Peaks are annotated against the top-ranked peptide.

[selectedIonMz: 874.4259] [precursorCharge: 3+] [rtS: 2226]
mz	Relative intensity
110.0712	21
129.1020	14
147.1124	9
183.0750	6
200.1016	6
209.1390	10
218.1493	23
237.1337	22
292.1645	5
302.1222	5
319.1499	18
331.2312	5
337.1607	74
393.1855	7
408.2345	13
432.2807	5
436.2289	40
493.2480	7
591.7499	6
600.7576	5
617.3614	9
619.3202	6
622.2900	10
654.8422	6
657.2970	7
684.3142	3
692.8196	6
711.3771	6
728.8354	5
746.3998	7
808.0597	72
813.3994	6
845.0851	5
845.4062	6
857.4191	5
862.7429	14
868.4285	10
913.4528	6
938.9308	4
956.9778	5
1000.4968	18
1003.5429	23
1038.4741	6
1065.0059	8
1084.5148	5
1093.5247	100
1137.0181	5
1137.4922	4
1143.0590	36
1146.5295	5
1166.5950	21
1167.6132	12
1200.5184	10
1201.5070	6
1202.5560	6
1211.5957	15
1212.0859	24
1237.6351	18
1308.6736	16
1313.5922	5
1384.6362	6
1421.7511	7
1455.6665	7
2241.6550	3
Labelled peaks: immonium H = 110.0712 | y1-H2O+ = 129.1020 | y1+ = 147.1124 | b2-NH3+ = 183.0750 | b2+ = 200.1016 | int(HV-CO) = 209.1390 | y2+ = 218.1493 | int(HV) = 237.1337 | int(YK) = 292.1645 | b3-H2O+ = 319.1499 | y3+ = 331.2312 | b3+ = 337.1607 | a4+ = 408.2345 | y4+ = 432.2807 | b4+ = 436.2289 | b5+ = 493.2480 | b12-H2O++ = 591.7499 | b12++ = 600.7576 | y6+ = 617.3614 | y11++ = 619.3202 | b6+ = 622.2900 | y12++ = 654.8422 | b13++ = 657.2970 | b14-NH3++ = 684.3142 | b14++ = 692.8196 | y13++ = 711.3771 | y7+ = 746.3998 | y23+++ = 808.0597 | precursor-H2O+++ = 868.4285 | y17++ = 913.4528 | y18++ = 956.9778 | y19++ = 1000.4968 | y9+ = 1003.5429 | b20++ = 1038.4741 | y20++ = 1065.0059 | y21-H2O++ = 1084.5148 | y21++ = 1093.5247 | b22-H2O++ = 1137.0181 | b22-NH3++ = 1137.4922 | y22++ = 1143.0590 | y10+ = 1166.5950 | b12+ = 1200.5184 | b23++ = 1202.5560 | y23++ = 1211.5957 | y11+ = 1237.6351 | y12+ = 1308.6736 | b13+ = 1313.5922 | b14+ = 1384.6362 | y13+ = 1421.7511 | b15+ = 1455.6665
Top candidate: AQHVGQ[Deamidated]SSSSTELAAYKEEANTIAK
Estimated confidence: 99%
Chemical formula: C110H177N31O43
Precursor error: -2.2 ppm
Neutral mass: 2620.256 Da
Residues whose order the peaks leave open: A1-Q2, S9-E12, K17-E18

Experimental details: The sample is from Homo sapiens. Proteins were proteolysed with trypsin. Fragmentation technique: HCD.